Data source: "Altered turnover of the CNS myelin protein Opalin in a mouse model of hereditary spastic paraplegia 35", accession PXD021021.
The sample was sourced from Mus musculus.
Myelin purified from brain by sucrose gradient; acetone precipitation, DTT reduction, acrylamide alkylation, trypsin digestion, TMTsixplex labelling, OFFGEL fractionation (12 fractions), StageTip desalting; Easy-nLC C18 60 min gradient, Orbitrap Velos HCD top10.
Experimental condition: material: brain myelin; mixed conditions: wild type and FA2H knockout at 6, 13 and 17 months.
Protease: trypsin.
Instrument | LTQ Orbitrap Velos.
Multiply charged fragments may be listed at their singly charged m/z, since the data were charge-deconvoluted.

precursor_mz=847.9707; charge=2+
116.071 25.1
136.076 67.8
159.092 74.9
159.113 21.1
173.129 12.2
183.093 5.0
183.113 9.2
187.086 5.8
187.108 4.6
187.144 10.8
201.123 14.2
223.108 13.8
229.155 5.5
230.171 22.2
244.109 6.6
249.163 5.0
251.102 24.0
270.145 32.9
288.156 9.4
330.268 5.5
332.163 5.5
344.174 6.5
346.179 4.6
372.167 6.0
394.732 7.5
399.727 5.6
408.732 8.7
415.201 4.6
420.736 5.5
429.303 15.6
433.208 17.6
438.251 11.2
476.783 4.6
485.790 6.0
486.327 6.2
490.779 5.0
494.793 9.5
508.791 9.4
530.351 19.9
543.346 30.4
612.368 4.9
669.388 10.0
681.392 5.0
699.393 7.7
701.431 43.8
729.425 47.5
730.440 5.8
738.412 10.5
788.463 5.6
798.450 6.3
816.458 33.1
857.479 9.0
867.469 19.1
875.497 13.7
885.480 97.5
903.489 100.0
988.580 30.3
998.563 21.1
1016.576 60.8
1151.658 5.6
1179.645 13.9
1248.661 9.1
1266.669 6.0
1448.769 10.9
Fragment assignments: y1 (116.071); y2 (229.155); b2 (429.303); b3 (486.327); b4 (543.346); b5 (729.425); b6 (816.458); b7 (903.489); b8 (1016.576); b8++ (508.791); b9 (1179.645); b10 (1266.669); b6-H2O (798.450); b7-H2O (885.480); b8-H2O (998.563); b10-H2O (1248.661); b12-H2O (1448.769); a1 (330.268); a5 (701.431); a6 (788.463); a7 (875.497); a8 (988.580); int(SV-CO) (159.113); int(SI-CO) (173.129); int(SI-H2O) (183.113); int(SV) (187.108); int(SI) (201.123); int(YS-CO) (223.108); int(GW) (244.109); int(YS) (251.102); int(SSI-H2O) (270.145); int(SSI) (288.156); int(AGGW) (372.167); Y immonium (136.076); W immonium (159.092); cleaved tag (230.171)
Candidate sequences:
1. K(+229.16)AGGWSSIYSVTIP (prob. 98%)
Modified residues: a TMT 6/10/11-plex tag on K1; Monoisotopic mass: 1693.9242 Da; Error: +1.6 ppm; Matched intensity: 80%; Bonds covered: 11 of 13